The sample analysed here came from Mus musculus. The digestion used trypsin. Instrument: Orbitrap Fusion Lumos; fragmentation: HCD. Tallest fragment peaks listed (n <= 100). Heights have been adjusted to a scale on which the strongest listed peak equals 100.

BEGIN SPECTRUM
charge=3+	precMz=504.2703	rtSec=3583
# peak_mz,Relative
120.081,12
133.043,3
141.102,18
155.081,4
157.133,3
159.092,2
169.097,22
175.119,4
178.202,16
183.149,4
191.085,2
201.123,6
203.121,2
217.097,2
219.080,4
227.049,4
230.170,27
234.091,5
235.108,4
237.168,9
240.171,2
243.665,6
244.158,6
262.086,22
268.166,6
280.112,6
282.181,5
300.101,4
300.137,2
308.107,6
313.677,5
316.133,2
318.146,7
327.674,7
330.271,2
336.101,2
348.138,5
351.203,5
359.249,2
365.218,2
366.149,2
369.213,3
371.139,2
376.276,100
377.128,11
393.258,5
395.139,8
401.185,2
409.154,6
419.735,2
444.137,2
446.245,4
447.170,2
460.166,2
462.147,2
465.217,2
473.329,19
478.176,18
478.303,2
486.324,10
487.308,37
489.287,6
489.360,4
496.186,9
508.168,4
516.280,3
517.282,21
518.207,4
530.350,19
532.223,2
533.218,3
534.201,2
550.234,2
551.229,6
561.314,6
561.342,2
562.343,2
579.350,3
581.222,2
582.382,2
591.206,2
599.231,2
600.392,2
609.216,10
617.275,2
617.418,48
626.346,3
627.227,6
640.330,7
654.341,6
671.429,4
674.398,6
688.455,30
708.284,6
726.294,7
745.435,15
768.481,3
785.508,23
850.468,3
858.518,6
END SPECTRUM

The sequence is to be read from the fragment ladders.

Precursor m/z = 504.2703, charge = 3+, neutral mass = 1509.789 Da.

The y series is read from the C-terminus and starts from water plus a proton (19.018):
y1 376.276: +357.258 = K(+229.16)
y3 617.418: +241.142 = possibly L/I + Q
y4 688.455: +71.037 = A
y5 785.508: +97.053 = P
The whole peptide (MH+) lies 725.29 above the last y ion, matching a stretch that the mass alone does not identify

b ladder, read from the N-terminal end, beginning with a proton (1.007):
b2 262.086: +261.079 = possibly C(+57.02) + T, or M(+15.99) + N
b3 409.154: +147.068 = F
b4 496.186: +87.032 = S
b5 627.227: +131.041 = M
b6 726.294: +99.067 = V

Partial sequence: [261.079 Da]FSMVPA[241.142 Da]K[TMT6plex].

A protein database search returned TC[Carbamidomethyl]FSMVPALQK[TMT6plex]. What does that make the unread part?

TC[Carbamidomethyl] accounts for the 261.079 gap (calc. 261.078).
LQ accounts for the 241.142 gap (calc. 241.143).
Whole peptide: calculated 1509.789 Da, measured 1509.789.

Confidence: 99%
Peak assignments:
376.276,y1
617.418,y3
688.455,y4
785.508,y5
393.258,y5^2
262.086,b2
409.154,b3
496.186,b4
627.227,b5
726.294,b6
359.249,y1-17
486.324,y2-18
487.308,y2-17
244.158,y2-17^2
600.392,y3-17
671.429,y4-17
768.481,y5-17
478.176,b4-18
609.216,b5-18
708.284,b6-18
234.091,a2
599.231,a5
141.102,internal PA-28
169.097,internal PA
191.085,internal SM-28
217.097,internal FS-18
219.080,internal SM
235.108,internal FS
268.166,internal VPA
280.112,internal C[Carbamidomethyl]F-28
282.181,internal PAL
300.137,internal SMV-18
308.107,internal C[Carbamidomethyl]F
318.146,internal SMV
348.138,internal FSM-18
366.149,internal FSM
377.128,internal C[Carbamidomethyl]FS-18
395.139,internal C[Carbamidomethyl]FS
465.217,internal FSMV
120.081,immonium F
133.043,immonium C(cam)
230.170,cleaved tag